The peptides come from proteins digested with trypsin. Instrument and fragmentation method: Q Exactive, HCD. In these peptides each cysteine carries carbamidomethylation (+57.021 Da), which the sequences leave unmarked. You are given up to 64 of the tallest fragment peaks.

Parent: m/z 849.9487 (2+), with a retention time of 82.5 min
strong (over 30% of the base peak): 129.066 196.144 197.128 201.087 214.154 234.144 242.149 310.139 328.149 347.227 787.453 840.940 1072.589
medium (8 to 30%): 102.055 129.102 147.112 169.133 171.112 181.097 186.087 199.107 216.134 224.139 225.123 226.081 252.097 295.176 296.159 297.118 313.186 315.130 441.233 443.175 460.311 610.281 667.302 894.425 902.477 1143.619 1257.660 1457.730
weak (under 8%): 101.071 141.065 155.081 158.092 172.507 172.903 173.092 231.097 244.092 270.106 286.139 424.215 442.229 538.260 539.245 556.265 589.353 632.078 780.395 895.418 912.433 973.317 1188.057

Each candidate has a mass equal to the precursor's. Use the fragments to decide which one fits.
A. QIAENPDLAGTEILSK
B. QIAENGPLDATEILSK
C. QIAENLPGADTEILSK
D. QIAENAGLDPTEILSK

(D)
Matching b and y ions: 12 for A, 12 for B, 12 for C and 16 for D.

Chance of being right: 0.99
Assignments: a(1)+ = 101.071; imm E = 102.055; int. AG = 129.066; y(1)-H2O+ = 129.102; y(1)+ = 147.112; int. NA-CO = 158.092; int. GL = 171.112; int. AE-CO = 173.092; int. PT-H2O = 181.097; int. NA = 186.087; int. PT = 199.107; int. AE = 201.087; a(2)+ = 214.154; y(2)-H2O+ = 216.134; b(2)-H2O+ = 224.139; b(2)-NH3+ = 225.123; int. EN-H2O = 226.081; int. TE = 231.097; y(2)+ = 234.144; b(2)+ = 242.149; int. EN = 244.092; int. GLD = 286.139; b(3)-H2O+ = 295.176; b(3)-NH3+ = 296.159; int. AEN-H2O = 297.118; int. PTE-H2O = 310.139; b(3)+ = 313.186; int. AEN = 315.130; int. PTE = 328.149; y(3)+ = 347.227; b(4)-H2O+ = 424.215; int. PTEI = 441.233; b(4)+ = 442.229; int. DPTE = 443.175; y(4)+ = 460.311; b(5)-H2O+ = 538.260; b(5)-NH3+ = 539.245; b(5)+ = 556.265; y(5)+ = 589.353; b(6)-NH3+ = 610.281; b(7)-NH3+ = 667.302; b(8)-NH3+ = 780.395; y(7)+ = 787.453; p-H2O++ = 840.940; b(9)-H2O+ = 894.425; b(9)-NH3+ = 895.418; y(8)+ = 902.477; b(9)+ = 912.433; y(10)+ = 1072.589; y(11)+ = 1143.619; y(12)+ = 1257.660; y(14)+ = 1457.730